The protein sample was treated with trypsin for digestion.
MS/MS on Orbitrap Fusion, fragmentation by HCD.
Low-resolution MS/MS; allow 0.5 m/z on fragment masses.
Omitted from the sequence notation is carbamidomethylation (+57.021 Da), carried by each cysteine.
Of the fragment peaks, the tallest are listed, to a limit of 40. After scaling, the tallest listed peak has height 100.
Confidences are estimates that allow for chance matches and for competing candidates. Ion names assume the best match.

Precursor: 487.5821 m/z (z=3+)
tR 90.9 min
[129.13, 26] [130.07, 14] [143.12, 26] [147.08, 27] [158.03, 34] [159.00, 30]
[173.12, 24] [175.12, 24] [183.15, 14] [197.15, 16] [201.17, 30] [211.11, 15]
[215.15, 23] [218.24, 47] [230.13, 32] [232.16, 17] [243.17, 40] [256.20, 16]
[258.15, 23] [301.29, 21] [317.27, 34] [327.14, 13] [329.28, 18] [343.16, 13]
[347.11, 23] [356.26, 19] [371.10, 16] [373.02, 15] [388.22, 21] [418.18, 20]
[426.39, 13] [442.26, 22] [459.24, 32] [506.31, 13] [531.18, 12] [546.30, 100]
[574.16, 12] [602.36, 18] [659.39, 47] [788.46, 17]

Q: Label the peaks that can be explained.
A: y1 at 147.08 | y2 at 218.24 | y3 at 317.27 | y4 at 388.22 | y5 at 459.24 | y5++ at 230.13 | y6 at 546.30 | y7 at 659.39 | y8 at 788.46 | b2 at 232.16 | b3 at 347.11 | b4 at 418.18 | b6 at 602.36 | y1-H2O at 129.13 | y5-NH3 at 442.26

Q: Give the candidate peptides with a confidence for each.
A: ACDAALAELSAAVAK
Conf.: confident, 99%
Also possible: -

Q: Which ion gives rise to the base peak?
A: The peak at m/z 546.30 is y6: the last 6 residues (SAAVAK), charge 1+.

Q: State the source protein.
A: Uncharacterized protein (AB1Y20_006965, A0AB34J1V7), residues 579 to 593.